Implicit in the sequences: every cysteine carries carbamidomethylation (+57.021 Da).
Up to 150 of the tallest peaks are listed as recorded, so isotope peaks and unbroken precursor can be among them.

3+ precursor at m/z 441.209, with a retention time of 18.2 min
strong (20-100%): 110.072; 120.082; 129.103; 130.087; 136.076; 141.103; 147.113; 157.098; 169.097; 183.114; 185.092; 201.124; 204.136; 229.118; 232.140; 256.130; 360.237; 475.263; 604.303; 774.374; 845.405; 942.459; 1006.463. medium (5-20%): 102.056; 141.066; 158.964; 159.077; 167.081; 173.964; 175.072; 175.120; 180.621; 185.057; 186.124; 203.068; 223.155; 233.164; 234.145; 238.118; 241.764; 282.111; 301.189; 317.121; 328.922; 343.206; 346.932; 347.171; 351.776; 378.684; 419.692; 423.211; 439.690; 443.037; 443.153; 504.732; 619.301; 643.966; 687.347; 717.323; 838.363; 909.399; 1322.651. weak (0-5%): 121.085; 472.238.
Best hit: IDSPASM(+15.99)EN(+0.98)GRK
Conf.: 0.99
Not ruled out: none found
Calculated monoisotopic mass: 1320.5980 Da
Share of listed intensity explained: 46%
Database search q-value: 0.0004
Identified fragments:
129.10,y1-H2O+
360.24,y3+
1006.46,y9+
774.37,y7-CH4SO+
201.12,a2+
229.12,b2+
147.11,y1+
942.46,y9-CH4SO+
475.26,y4+
845.41,y8-CH4SO+
604.30,y5+
130.09,y1-NH3+
256.13,SPA internal
909.40,y8+
238.12,SPA-H2O internal
838.36,y7+
343.21,y3-NH3+
419.69,y7++
180.62,y3++
102.06,E immonium

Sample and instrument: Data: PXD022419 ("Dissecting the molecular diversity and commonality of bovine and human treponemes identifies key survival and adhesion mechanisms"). Conditions of this sample: organism: Treponema sp. T19; material: cell pellet. The peptides come from proteins digested with trypsin. The peptides were measured on Q Exactive.